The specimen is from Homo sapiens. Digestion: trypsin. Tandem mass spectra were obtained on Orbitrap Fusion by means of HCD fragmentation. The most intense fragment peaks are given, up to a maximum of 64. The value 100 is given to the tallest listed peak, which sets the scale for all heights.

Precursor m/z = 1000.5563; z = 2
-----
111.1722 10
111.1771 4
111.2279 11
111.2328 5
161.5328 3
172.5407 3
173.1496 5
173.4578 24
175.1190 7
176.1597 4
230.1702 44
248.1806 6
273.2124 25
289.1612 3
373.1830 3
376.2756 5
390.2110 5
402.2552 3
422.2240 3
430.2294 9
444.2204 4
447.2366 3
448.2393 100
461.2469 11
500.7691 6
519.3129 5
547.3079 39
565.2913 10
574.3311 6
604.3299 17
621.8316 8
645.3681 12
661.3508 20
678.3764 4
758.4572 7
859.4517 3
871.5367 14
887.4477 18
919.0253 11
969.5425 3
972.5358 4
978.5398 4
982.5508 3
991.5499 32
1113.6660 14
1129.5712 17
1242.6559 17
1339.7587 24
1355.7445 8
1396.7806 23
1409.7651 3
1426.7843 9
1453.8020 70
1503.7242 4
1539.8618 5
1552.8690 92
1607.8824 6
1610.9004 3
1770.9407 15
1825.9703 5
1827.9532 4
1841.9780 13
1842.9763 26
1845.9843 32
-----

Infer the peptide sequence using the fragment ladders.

The neutral mass is 1999.098 Da for the 2+ precursor at m/z 1000.5563.

y ladder from the C-terminus, baseline water + proton = 19.018:
y1 175.1190: +156.1012 = R
y 289.1612: +114.0422 = a gap consistent with N, or G + G
y 390.2110: +101.0498 = T
y 461.2469: +71.0359 = A
y 574.3311: +113.0842 = L/I
y 645.3681: +71.0370 = A
y 758.4572: +113.0891 = L/I
y 871.5367: +113.0795 = L/I
y 1113.6660: +242.1293 = possibly E + L/I (order not shown)
y 1339.7587: +226.0927 = possibly E + P (order not shown)
y 1396.7806: +57.0219 = G
y 1453.8020: +57.0214 = G
y 1552.8690: +99.0670 = V
From the final y ion to the full peptide (MH+): 447.24 = possibly A + M(+15.99), or M + S, after taking off the terminal +229.16 (order not shown)

From the N-terminus, the b series, with one proton (1.007) as its origin:
b 448.2393: +447.2320 = possibly A + M(+15.99), or M + S, after taking off the terminal +229.16 (order not shown)
b 547.3079: +99.0686 = V
b 604.3299: +57.0220 = G
b 661.3508: +57.0209 = G
b 887.4477: +226.0969 = possibly E + P (order not shown)
b 1129.5712: +242.1235 = possibly E + L/I (order not shown)
b 1242.6559: +113.0847 = L/I
b 1355.7445: +113.0886 = L/I
b 1426.7843: +71.0398 = A
b 1539.8618: +113.0775 = L/I
b 1610.9004: +71.0386 = A

Partial sequence: [447.2320]VGG[226.0969][242.1235]LLALAT[114.0422]R. L is written for L/I.

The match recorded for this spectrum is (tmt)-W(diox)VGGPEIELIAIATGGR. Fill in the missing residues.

The gap of 447.2320 is (tmt)-W(diox), calculated 447.232.
The gap of 226.0969 is PE, calculated 226.095.
The gap of 242.1235 is IE, calculated 242.127.
The gap of 114.0422 is GG, calculated 114.043.
Calculated mass 1999.094 Da; observed 1999.098 Da.

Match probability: 0.90
Peak annotations: 175.1190 is y_1, 230.1702 is cleaved tag, 289.1612 is y_3, 373.1830 is y_4-NH3, 390.2110 is y_4, 444.2204 is y_5-NH3, 448.2393 is b_1, 461.2469 is y_5, 519.3129 is a_2, 547.3079 is b_2, 574.3311 is y_6, 604.3299 is b_3, 645.3681 is y_7, 661.3508 is b_4, 758.4572 is y_8, 859.4517 is a_6, 871.5367 is y_9, 887.4477 is b_6, 991.5499 is precursor-H2O²⁺, 1113.6660 is y_11, 1129.5712 is b_8, 1242.6559 is b_9, 1339.7587 is y_13, 1355.7445 is b_10, 1396.7806 is y_14, 1426.7843 is b_11, 1453.8020 is y_15, 1539.8618 is b_12, 1552.8690 is y_16, 1610.9004 is b_13